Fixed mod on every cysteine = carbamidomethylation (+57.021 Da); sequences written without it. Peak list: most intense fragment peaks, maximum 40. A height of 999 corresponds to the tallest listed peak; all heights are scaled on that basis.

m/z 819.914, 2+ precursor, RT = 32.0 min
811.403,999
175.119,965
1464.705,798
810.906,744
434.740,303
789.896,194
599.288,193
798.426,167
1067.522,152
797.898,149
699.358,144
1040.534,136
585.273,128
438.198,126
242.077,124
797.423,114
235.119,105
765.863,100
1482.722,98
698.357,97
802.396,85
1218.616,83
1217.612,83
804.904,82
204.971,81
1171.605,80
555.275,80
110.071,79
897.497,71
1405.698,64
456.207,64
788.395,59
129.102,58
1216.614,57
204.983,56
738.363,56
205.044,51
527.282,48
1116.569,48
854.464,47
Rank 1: (-17.03)-QLSSGVSEIRHTADR
Probability: 90%
Other contenders: -
Theoretical neutral mass: 1637.8121 Da
Explained intensity: 66%
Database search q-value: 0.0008
Protein match: Heat shock protein beta-1 (HSPB1, P04792)
Protein's organism: Homo sapiens
Measured neutral mass: 1637.813 Da
Ions assigned: 175.119 [y1], 599.288 [y5], 434.740 [y7 2+], 456.207 [b5], 555.275 [b6], 1040.534 [b10], 1464.705 [b14], 738.363 [y6-NH3], 1067.522 [y9-NH3], 438.198 [b5-H2O], 527.282 [a6], 810.906 [precursor-H2O 2+], 811.403 [precursor-NH3 2+], 110.071 [imm. H]

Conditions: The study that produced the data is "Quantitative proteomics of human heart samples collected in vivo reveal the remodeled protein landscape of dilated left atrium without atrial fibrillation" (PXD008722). Organism of origin: Homo sapiens. The enzyme used for digestion was trypsin. The instrument in this experiment was Q Exactive; ions were fragmented by HCD.